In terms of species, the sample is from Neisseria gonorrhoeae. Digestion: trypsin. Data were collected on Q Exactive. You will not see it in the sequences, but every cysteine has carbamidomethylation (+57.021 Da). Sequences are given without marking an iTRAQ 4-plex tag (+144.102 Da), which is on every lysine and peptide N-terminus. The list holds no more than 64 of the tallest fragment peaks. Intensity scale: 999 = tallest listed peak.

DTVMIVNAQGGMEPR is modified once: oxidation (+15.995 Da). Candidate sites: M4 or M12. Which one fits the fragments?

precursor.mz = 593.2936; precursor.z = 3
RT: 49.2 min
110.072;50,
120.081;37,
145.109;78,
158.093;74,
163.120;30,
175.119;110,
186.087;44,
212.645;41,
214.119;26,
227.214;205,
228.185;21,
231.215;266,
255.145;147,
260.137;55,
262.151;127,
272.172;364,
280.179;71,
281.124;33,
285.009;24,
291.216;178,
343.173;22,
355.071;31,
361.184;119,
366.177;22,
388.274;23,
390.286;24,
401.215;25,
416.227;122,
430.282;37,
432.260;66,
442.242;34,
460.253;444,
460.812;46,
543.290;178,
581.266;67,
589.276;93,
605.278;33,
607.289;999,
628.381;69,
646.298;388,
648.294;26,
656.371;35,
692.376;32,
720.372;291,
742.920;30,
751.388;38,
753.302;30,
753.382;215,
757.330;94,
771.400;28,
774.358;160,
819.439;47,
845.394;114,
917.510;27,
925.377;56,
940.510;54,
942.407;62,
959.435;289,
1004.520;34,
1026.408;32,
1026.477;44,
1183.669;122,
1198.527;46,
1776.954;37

The ions b4 at 607.289, y6 at 646.298 and b5 at 720.372 fit M4 and not M12. The site is M4, and the peptide is written DTVM[Oxidation]IVNAQGGMEPR.

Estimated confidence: 99%
Fragment annotation: 145.109 is cleaved tag, 158.093 is y1-NH3, 175.119 is y1, 186.087 is NA internal, 214.119 is VN internal, 255.145 is y2-NH3, 260.137 is b1, 272.172 is y2, 343.173 is b2-H2O, 361.184 is b2, 401.215 is y3, 432.260 is a3, 442.242 is b3-H2O, 460.253 is b3, 543.290 is b4-CH4SO, 589.276 is y5, 607.289 is b4, 646.298 is y6, 656.371 is b5-CH4SO, 692.376 is a5, 720.372 is b5, 757.330 is y7-NH3, 774.358 is y7, 819.439 is b6, 845.394 is y8, 942.407 is y9-NH3, 959.435 is y9, 1004.520 is b8